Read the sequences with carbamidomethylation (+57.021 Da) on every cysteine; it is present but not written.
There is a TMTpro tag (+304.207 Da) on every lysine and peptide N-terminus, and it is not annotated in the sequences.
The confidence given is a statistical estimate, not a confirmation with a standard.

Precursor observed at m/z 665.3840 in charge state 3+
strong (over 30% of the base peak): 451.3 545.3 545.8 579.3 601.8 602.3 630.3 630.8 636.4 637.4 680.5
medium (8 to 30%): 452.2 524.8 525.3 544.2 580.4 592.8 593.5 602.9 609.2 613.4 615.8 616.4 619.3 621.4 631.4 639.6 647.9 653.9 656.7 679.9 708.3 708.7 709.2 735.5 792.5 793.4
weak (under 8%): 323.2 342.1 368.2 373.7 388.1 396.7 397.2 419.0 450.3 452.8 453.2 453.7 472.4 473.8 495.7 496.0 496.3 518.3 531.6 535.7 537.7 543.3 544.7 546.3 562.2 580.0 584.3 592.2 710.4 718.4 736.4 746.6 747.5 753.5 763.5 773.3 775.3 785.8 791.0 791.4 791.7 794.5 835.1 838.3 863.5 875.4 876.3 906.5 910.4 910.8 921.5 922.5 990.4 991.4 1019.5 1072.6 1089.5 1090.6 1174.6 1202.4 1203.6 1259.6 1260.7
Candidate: VENVEDVLGVGQK, 99%
Modified residues: only the fixed ones; Precursor error: -2.0 ppm; Protein: Polyribonucleotide nucleotidyltransferase (pnp, A0A291QHG1); Location: 692-704; Observed mass: 1993.130 Da; Stretches of unproven order: V1-E5
Labelled peaks: 451.3 y(1); 579.3 y(2); 636.4 y(3); 735.5 y(4); 792.5 y(5); 875.4 b(5); 990.4 b(6); 1089.5 b(7); 545.3 b(7)++; 602.3 b(8)++; 1259.6 b(9); 630.8 b(9)++; 679.9 b(10)++; 708.7 b(11)++; 615.8 y(9)-H2O++; 592.8 b(8)-H2O++; 621.4 b(9)-H2O++; 619.3 a(3) or y(3)-NH3; 452.2 y(1) 13C; 637.4 y(3) 13C; 736.4 y(4) 13C; 793.4 y(5) 13C

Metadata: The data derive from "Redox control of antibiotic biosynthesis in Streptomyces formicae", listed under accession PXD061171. Origin (species): Streptomyces formicae. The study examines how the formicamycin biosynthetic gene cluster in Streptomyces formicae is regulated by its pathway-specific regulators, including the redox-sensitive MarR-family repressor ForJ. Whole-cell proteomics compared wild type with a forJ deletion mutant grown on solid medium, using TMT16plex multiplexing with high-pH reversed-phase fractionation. Sample details: material: whole-cell biomass; medium: SFM agar; time: 5 days growth. Digested with trypsin. Which instrument and fragmentation? Orbitrap Eclipse and CID. MS2 resolution: low (0.5 m/z tolerance).